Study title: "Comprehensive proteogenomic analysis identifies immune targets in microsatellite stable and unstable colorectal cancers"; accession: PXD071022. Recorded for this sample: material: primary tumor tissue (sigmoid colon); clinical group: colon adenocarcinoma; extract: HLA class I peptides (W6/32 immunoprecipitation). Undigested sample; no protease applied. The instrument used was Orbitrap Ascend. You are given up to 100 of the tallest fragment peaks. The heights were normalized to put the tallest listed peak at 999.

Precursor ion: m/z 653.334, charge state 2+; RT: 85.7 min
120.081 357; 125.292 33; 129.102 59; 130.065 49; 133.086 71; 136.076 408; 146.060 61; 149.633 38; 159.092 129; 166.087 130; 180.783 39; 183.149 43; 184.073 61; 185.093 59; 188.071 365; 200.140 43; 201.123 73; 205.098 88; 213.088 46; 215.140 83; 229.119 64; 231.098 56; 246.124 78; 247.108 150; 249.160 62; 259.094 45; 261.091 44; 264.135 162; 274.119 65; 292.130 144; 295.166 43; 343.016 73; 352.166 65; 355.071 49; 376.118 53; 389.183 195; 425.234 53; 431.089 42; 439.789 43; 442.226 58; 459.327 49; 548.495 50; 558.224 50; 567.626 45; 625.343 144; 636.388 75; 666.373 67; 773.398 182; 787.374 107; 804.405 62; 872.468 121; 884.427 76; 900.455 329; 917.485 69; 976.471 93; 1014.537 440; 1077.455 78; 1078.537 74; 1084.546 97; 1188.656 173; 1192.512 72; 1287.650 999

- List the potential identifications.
  QYIQDRIPSW
Estimated probability: 0.99
Other candidates: none close

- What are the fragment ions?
  - 136.08: imm Y
- 159.09: imm W
- 205.10: y1
- 264.14: a2
- 274.12: b2-H2O
- 292.13: b2
- 389.18: y3
- 442.23: y7-H2O++
- 773.40: y6
- 787.37: b6-NH3
- 804.41: b6
- 884.43: y7-NH3
- 900.46: b7-NH3
- 917.49: b7
- 1014.54: b8
- 1084.55: b9-NH3

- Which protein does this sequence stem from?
  Laminin subunit beta-1 (LAMB1, P07942), residues 574 to 583.

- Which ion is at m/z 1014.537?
  Ion: b8. m/z: 1014.537. Corresponds to the first 8 residues (QYIQDRIP), charge 1+.